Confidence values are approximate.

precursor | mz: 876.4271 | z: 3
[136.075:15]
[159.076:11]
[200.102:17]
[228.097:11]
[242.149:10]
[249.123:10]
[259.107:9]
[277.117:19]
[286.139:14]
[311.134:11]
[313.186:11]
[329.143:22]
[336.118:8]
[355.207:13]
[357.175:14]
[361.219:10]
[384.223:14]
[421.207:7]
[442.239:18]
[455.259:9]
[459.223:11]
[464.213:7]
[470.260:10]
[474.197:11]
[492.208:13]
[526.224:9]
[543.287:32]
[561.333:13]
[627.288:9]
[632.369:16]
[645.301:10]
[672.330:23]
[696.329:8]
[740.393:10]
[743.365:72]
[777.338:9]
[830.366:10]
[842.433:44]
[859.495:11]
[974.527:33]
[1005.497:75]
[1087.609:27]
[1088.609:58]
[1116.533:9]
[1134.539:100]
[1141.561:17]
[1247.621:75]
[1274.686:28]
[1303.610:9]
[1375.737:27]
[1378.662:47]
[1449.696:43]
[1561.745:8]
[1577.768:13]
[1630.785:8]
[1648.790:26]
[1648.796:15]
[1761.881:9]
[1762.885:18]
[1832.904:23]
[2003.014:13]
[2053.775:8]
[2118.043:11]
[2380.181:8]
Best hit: GTSTYDGLALAQAMIEYVAETSHAK (99%)
Precursor error: +0.4 ppm
Share of listed intensity explained: 64%
Bonds covered: 18 of 24
Order taken from the database: G1-T2, S3-Y5, G7-L8, H23-K25
Assigned peaks: {"355.207": "y3+", "442.239": "y4+", "543.287": "y5+", "672.330": "y6+", "743.365": "y7+", "842.433": "y8+", "1005.497": "y9+", "1134.539": "y10+", "1247.621": "y11+", "1378.662": "y12+", "1449.696": "y13+", "1577.768": "y14+", "1648.796": "y15+", "1761.881": "y16+", "1832.904": "y17+", "2003.014": "y19+", "2118.043": "y20+", "159.076": "b2+", "1116.533": "y10-H2O+", "1630.785": "y15-H2O+", "228.097": "b3-H2O+", "329.143": "b4-H2O+", "492.208": "b5-H2O+", "777.338": "b8-H2O+", "200.102": "int AQ", "242.149": "int GLA", "286.139": "int DGL", "313.186": "int LAQ", "336.118": "int YDG", "357.175": "int DGLA", "384.223": "int ALAQ", "136.075": "Y immonium", "1762.885": "y16+ isotope"}
Further peaks fit a co-eluting peptide: EFVTWLDNIASIVSR, charge 2, m/z 875.46; its peaks: b2+ 277.117, y3+ 361.219, y5+ 561.333, y6+ 632.369, y8+ 859.495, y9+ 974.527, y10+ 1087.609

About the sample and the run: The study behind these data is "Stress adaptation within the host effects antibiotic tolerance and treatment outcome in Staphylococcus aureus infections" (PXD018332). Species sampled: Staphylococcus aureus. Conditions of this sample: extract: insoluble protein fraction, trypsin digest. Protease for the digest: trypsin. Measured on Q Exactive.